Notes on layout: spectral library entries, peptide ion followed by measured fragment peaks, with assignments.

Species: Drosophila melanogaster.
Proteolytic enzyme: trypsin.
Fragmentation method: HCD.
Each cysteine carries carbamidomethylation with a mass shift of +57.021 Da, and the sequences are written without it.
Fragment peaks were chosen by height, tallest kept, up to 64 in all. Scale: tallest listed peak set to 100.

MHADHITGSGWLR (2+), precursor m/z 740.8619
110.072 <55%> immonium H
120.082 <34%>
129.103 <44%>
136.076 <26%>
147.114 <17%>
166.054 <16%>
166.062 <34%>
175.120 <52%> y1
187.108 <59%>
201.124 <11%>
207.125 <14%>
215.140 <15%>
219.113 <14%>
228.136 <11%>
235.108 <15%>
235.120 <42%>
237.091 <13%>
241.113 <11%> a2
244.093 <37%>
251.151 <14%>
252.081 <17%>
269.108 <100%> b2
272.173 <63%>
300.158 <11%>
303.215 <16%>
303.389 <40%>
303.411 <40%>
320.126 <16%>
324.131 <14%> int HAD
334.141 <15%>
340.146 <24%> b3
342.204 <17%>
343.163 <16%>
391.161 <16%>
407.158 <11%>
455.169 <34%> b4
463.222 <11%>
526.232 <20%>
564.240 <17%> a5
592.233 <26%> b5
606.812 <16%> y11(2+)
607.309 <19%> y11(2+) isotope
626.352 <14%>
655.334 <33%>
674.384 <23%>
675.354 <32%> y6
677.324 <20%> a6
705.319 <17%> b6
718.373 <15%>
719.371 <22%>
750.384 <25%>
776.408 <78%> y7
832.459 <15%>
885.446 <12%>
889.493 <51%> y8
911.506 <21%>
961.499 <17%>
1026.553 <57%> y9
1053.487 <16%>
1074.537 <20%>
1075.547 <48%>
1124.529 <11%>
1141.583 <44%> y10
1212.615 <72%> y11
Conf.: confident, 99%

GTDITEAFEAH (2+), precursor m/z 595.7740
110.072 <41%> immonium H
113.072 <18%>
120.081 <71%> immonium F
129.103 <57%>
130.087 <15%>
131.082 <27%> a2
136.076 <52%>
141.066 <39%> b2-H2O
143.118 <26%>
147.114 <18%>
156.077 <79%> y1
159.077 <21%> b2
171.114 <22%>
173.129 <52%>
175.120 <23%>
185.130 <14%>
186.088 <27%>
201.124 <76%>
205.098 <15%>
210.695 <29%>
210.710 <100%>
210.720 <29%>
210.729 <19%>
210.737 <18%>
210.746 <13%>
213.161 <17%>
217.138 <26%>
227.115 <49%> y2
231.171 <26%>
234.125 <13%>
240.136 <19%>
245.133 <13%>
247.146 <23%>
256.094 <69%> b3-H2O
262.119 <28%>
265.123 <17%>
274.104 <52%> b3
277.120 <16%>
300.160 <19%>
303.407 <25%>
318.172 <22%>
345.157 <23%>
346.159 <43%>
347.162 <74%>
348.161 <77%>
356.158 <22%> y3
359.193 <15%>
361.189 <13%>
362.192 <21%>
363.194 <27%>
364.171 <18%>
365.173 <26%>
366.171 <32%>
417.234 <13%>
418.237 <41%>
435.244 <14%>
436.247 <32%>
445.228 <20%>
446.230 <63%>
464.244 <19%>
503.229 <25%> y4
574.265 <27%> y5
703.310 <20%> y6
804.353 <52%> y7
Conf.: confident, 99%

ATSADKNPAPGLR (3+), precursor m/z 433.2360
100.077 <7%>
110.072 <3%>
115.051 <5%>
115.087 <5%>
127.087 <11%>
128.108 <3%>
129.103 <20%>
130.087 <4%>
131.082 <6%>
136.076 <6%>
141.103 <2%> int PA-CO
145.098 <12%> a2
147.114 <8%>
155.082 <15%> b2-H2O
157.062 <19%>
169.098 <2%> int PA
173.093 <11%> b2
173.129 <7%>
175.072 <15%>
175.120 <11%> y1
185.093 <3%>
187.109 <3%>
201.124 <7%>
203.067 <19%>
209.543 <10%>
209.556 <13%>
210.026 <5%>
221.643 <3%> y4(2+)
226.120 <4%> int APG
242.115 <2%> b3-H2O
244.130 <3%> int DK
278.155 <6%>
298.122 <2%>
300.136 <4%>
302.136 <4%>
303.393 <5%>
318.146 <4%>
328.199 <2%> y3-NH3
345.226 <3%> y3
365.187 <5%>
376.152 <4%>
425.252 <10%> y4-NH3
442.279 <100%> y4
444.229 <3%>
462.240 <35%>
498.236 <2%>
516.242 <5%>
545.279 <5%>
550.301 <3%>
563.288 <19%>
574.284 <6%> b6
596.270 <3%>
608.343 <2%>
610.370 <19%> y6
637.366 <3%>
644.346 <4%>
662.357 <18%>
665.328 <5%>
670.318 <7%> b7-H2O
688.329 <40%> b7
724.415 <5%> y7
736.437 <4%>
766.377 <4%>
777.385 <6%>
Conf.: confident, 99%

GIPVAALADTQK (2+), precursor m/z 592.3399
101.072 <6%> immonium Q
102.056 <8%>
110.072 <12%>
115.087 <11%>
120.081 <38%>
129.103 <93%> y1-H2O
130.087 <15%> y1-NH3
136.076 <25%>
141.103 <7%>
143.082 <10%>
143.118 <47%> a2
147.113 <24%> y1
169.098 <6%>
169.134 <82%>
171.113 <20%> b2
175.120 <13%>
181.098 <5%>
183.150 <6%>
185.166 <6%>
186.125 <19%>
197.129 <45%>
199.181 <32%>
201.124 <5%>
210.026 <5%>
211.145 <6%>
213.160 <5%>
215.140 <4%>
219.150 <14%>
227.176 <10%>
246.182 <7%>
247.144 <5%>
268.167 <30%> b3
272.125 <6%>
274.189 <8%>
275.172 <6%> y2
278.115 <7%>
283.142 <5%>
301.152 <9%>
303.395 <28%>
339.204 <10%> int PVAA
376.221 <11%> y3
393.251 <5%>
450.273 <11%>
452.289 <5%> int PVAAL
491.246 <11%> y4
507.287 <8%> y10(2+)
549.343 <7%>
562.285 <20%> y5
567.277 <5%>
609.344 <5%>
609.848 <5%>
620.379 <4%>
673.931 <6%>
675.369 <21%> y6
735.405 <11%>
746.408 <31%> y7
773.906 <5%>
817.444 <100%> y8
882.476 <9%>
891.430 <7%>
916.515 <20%> y9
937.437 <9%>
997.503 <21%>
1013.568 <20%> y10
Conf.: confident, 99%

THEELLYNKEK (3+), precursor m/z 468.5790
101.072 <5%>
102.056 <9%> immonium E
110.072 <21%> immonium H
119.050 <5%>
129.103 <44%> y1-H2O
130.050 <23%>
130.087 <14%> y1-NH3
136.076 <100%> immonium Y
147.077 <32%>
147.113 <19%> y1
155.082 <7%>
166.062 <5%>
167.093 <10%>
170.046 <7%>
175.120 <7%>
185.057 <8%>
187.072 <13%>
195.088 <18%>
204.099 <16%>
211.120 <6%> a2
213.052 <5%>
222.088 <9%>
226.119 <12%>
226.156 <9%>
230.078 <12%>
239.115 <48%> b2
240.135 <9%>
243.146 <13%> int NK
254.151 <11%>
258.146 <10%> y2-H2O
259.093 <8%> int EE
267.110 <5%> int HE
276.156 <12%> y2
278.115 <8%> int YN
291.131 <8%>
303.390 <8%>
303.412 <5%>
341.183 <10%> y5(2+)
367.126 <7%>
368.157 <19%> b3
372.187 <9%> int NKE
384.153 <12%>
386.242 <5%> y3-H2O
389.183 <5%>
404.252 <19%> y3
406.209 <5%> int YNK
424.148 <6%>
454.194 <5%>
479.190 <6%> b4-H2O
497.201 <73%> b4
501.268 <10%> y4-NH3
509.237 <13%> int HEEL
518.295 <52%> y4
535.254 <16%> int YNKE
537.233 <7%>
582.291 <16%> a5
592.275 <17%> b5-H2O
610.285 <87%> b5
664.333 <11%> y5-NH3
681.359 <92%> y5
705.359 <6%> b6-H2O
707.337 <9%>
723.370 <28%> b6
794.444 <18%> y6
Conf.: confident, 99%

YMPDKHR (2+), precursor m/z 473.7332
104.054 <3%> immonium M
110.072 <5%> immonium H
112.088 <4%> immonium R-NH3
113.072 <2%>
123.016 <2%>
129.103 <29%>
130.087 <4%>
136.076 <19%> immonium Y
147.113 <12%>
158.093 <8%> y1-NH3
164.071 <2%>
174.092 <3%>
175.120 <42%> y1
185.093 <6%>
185.166 <13%>
186.124 <5%>
195.089 <2%>
204.135 <13%>
210.026 <2%>
210.081 <3%>
210.156 <47%>
210.169 <9%>
213.088 <7%>
213.161 <11%>
219.101 <3%>
219.114 <71%>
226.120 <2%>
228.135 <5%>
229.119 <6%>
229.131 <11%>
231.125 <3%>
232.062 <3%>
243.146 <6%>
246.184 <3%>
261.157 <78%>
267.101 <3%>
267.117 <54%> a2
285.156 <2%>
295.112 <5%> b2
299.209 <2%>
300.156 <3%>
303.178 <6%>
303.402 <13%>
312.179 <8%> y2
317.218 <2%>
326.681 <24%> y5(2+)
327.203 <4%>
359.242 <23%>
374.241 <24%>
428.579 <2%>
438.272 <4%>
440.275 <28%> y3
455.300 <2%>
456.259 <3%>
456.293 <3%>
457.241 <7%>
506.934 <2%>
509.364 <2%>
555.303 <15%> y4
604.274 <3%>
635.329 <5%> y5-NH3
652.355 <100%> y5
708.409 <4%>
733.312 <3%>
Conf.: confident, 98%